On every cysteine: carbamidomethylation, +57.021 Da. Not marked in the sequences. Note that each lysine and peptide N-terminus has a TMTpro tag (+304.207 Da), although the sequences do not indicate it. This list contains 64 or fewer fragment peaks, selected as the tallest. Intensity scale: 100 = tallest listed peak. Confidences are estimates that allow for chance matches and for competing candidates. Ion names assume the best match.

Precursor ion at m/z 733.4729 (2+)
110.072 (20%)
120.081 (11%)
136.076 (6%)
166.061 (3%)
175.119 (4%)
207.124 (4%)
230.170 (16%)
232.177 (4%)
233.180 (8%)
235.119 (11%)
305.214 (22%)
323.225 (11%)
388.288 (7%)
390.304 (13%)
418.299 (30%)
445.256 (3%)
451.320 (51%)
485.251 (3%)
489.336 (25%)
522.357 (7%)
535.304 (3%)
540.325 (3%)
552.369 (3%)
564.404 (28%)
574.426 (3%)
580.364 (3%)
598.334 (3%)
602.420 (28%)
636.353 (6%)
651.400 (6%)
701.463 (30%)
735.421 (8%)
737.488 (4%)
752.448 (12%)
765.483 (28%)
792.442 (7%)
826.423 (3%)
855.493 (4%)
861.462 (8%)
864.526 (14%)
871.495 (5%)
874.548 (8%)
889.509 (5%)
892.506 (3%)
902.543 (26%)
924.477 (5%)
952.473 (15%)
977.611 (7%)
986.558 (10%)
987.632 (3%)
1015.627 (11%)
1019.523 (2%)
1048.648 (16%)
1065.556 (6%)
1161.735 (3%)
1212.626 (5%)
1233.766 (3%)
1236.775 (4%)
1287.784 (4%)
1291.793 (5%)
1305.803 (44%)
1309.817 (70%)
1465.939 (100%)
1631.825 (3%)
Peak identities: 451.320 [y1] | 564.404 [y2] | 701.463 [y3] | 864.526 [y4] | 977.611 [y5] | 1048.648 [y6] | 418.299 [b1] | 489.336 [b2] | 602.420 [b3] | 765.483 [b4] | 902.543 [b5] | 1015.627 [b6] | 390.304 [a1] | 574.426 [a3] | 737.488 [a4] | 874.548 [a5] | 987.632 [a6] | 1465.939 [p] | 485.251 [internal-ALYH] | 110.072 [H immonium] | 136.076 [Y immonium] | 305.214 [tag ion]
Peptide call: IALYHIK
ID confidence: very strong
Calculated monoisotopic mass: 1464.9314 Da
Matched intensity: 58%
Bonds covered: 6 of 6
Species: Python bivittatus
Neutral mass: 1464.931 Da
Residues the ladder does not order: none

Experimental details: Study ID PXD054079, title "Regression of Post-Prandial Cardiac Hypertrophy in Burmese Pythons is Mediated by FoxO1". This one is from Python bivittatus. Recorded for this sample: material: heart ventricle tissue; mixed: pooled feeding timepoints (TMT multiplex). The sample was digested using trypsin. These spectra were measured on Q Exactive HF-X. Note that fragments of known charge are reported as if singly charged.